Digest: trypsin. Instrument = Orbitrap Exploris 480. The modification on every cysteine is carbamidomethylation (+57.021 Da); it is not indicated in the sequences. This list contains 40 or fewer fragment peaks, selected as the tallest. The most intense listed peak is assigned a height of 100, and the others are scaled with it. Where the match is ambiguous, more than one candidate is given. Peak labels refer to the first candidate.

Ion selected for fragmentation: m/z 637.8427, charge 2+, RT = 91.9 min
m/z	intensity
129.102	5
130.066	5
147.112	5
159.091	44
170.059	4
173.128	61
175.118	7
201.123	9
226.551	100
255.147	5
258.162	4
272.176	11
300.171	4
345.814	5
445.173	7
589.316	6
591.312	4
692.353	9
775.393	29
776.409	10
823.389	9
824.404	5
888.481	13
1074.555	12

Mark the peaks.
[(147.11, "y1 +K"), (589.32, "y5"), (775.39, "y6 +W"), (888.48, "y7 +L"), (1074.56, "y8 +W"), (201.12, "b2 +TV"), (129.10, "y1-H2O"), (173.13, "a2"), (272.18, "internal WL-CO"), (300.17, "internal WL"), (159.09, "imm W")]

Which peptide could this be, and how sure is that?
- TVWLWEELAK - 99%

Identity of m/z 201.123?
At m/z 201.123: b2, corresponding to the first 2 residues (TV), charge 1+.

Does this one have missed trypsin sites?
None were missed.

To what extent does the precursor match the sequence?
With a calculated m/z of 637.8426, the error comes to +0.1 ppm.